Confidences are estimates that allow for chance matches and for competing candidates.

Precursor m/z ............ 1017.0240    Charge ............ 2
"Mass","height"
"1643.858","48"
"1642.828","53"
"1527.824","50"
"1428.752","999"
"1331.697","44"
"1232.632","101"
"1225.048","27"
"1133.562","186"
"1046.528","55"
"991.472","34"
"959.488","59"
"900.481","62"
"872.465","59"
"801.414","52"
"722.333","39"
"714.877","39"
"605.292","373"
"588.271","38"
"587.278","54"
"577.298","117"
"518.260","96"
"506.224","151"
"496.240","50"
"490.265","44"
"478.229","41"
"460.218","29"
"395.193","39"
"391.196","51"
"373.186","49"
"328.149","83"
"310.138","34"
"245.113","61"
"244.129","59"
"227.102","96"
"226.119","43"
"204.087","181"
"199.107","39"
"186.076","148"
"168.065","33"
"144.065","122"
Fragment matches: 872.465 -> y7, 959.488 -> y8, 1046.528 -> y9, 1133.562 -> y10, 1232.632 -> y11, 1331.697 -> y12, 1428.752 -> y13, 714.877 -> y13++, 1527.824 -> y14, 244.129 -> b2, 391.196 -> b3, 506.224 -> b4, 605.292 -> b5, 801.414 -> b7, 900.481 -> b8, 226.119 -> b2-H2O, 227.102 -> b2-NH3, 373.186 -> b3-H2O, 587.278 -> b5-H2O, 588.271 -> b5-NH3, 478.229 -> a4, 577.298 -> a5, 490.265 -> int(KFDV)
Call: DKFDVPVVSSSPVQELMR (confidence 0.99)
PTMs: none | Theoretical neutral mass: 2032.0299 Da | Precursor mass error: +1.7 ppm | Intensity explained: 72% | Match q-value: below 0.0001 | Organism: Nezara viridula | Neutral mass: 2032.033 Da

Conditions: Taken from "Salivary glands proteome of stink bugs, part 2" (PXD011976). Sample organism: Nezara viridula. Digestion: trypsin. Measured on Q Exactive Plus.